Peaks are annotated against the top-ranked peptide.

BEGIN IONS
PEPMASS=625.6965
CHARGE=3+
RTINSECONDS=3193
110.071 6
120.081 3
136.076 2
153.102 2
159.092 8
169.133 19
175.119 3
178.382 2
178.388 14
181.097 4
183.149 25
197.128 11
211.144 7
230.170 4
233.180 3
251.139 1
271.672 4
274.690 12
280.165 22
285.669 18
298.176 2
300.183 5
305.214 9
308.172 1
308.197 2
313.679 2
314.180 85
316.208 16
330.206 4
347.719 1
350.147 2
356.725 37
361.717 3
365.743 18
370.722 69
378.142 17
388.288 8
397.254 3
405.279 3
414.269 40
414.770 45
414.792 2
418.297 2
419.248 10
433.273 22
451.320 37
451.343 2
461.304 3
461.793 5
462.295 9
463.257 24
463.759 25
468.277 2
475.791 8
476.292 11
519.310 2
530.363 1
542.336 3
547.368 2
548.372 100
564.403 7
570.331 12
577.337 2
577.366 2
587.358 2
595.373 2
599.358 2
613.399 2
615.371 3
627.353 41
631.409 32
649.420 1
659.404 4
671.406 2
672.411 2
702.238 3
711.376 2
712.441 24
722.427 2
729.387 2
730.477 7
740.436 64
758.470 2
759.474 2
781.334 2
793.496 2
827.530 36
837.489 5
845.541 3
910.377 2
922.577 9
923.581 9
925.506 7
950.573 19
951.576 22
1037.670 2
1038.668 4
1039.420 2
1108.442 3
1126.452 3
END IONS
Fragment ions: 451.320 y1, 548.372 y2, 274.690 y2++, 729.387 y3, 925.506 y5, 463.257 y5++, 433.273 b1, 570.331 b2, 285.669 b2++, 627.353 b3, 314.180 b3++, 740.436 b4, 370.722 b4++, 837.489 b5, 419.248 b5++, 950.573 b6, 475.791 b6++, 530.363 y2-H2O, 631.409 y3-H3PO4, 711.376 y3-H2O, 316.208 y3-H3PO4++, 730.477 y4-H3PO4, 365.743 y4-H3PO4++, 827.530 y5-H3PO4, 414.269 y5-H3PO4++, 1037.670 y7-H3PO4, 722.427 b4-H2O, 361.717 b4-H2O++, 615.371 b9-H3PO4++, 405.279 a1, 542.336 a2, 599.358 a3, 712.441 a4, 922.577 a6, 169.133 internal PV-CO, 183.149 internal IP-CO, 197.128 internal PV, 211.144 internal IP, 308.172 internal HGI, 308.197 internal PIP, 378.142 internal PVT(ph), 110.071 H immonium, 305.214 cleaved tag, 463.759 y5++ isotope, 923.581 a6 isotope, 951.576 b6 isotope
Peptide call: (tmtpro)-QHGIPIPVT(ph)PK(tmtpro) [firm, 99%]
Molecular formula: C71[13C]14H142N17[15N]4O23P
Calculated mass: 1874.0676 Da
Error: +0.0 ppm
Explained intensity: 77%
Backbone bonds with an ion: 9 of 10
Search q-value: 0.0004
Source protein: Argininosuccinate synthase (Ass1, P16460)
Taxon: Mus musculus
Order taken from the database: P7-V8

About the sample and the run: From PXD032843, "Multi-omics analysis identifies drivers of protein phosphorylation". The sample under study is from Mus musculus. Recorded for this sample: strain: Collaborative Cross strains (mixed in multiplex); material: kidney; treatment: fasted 6 hours; extract: Fe-NTA phosphopeptide enrichment; multiplexed samples: male and female mice of 58 Collaborative Cross strains plus pooled reference. Digest: trypsin. Frag. method: HCD.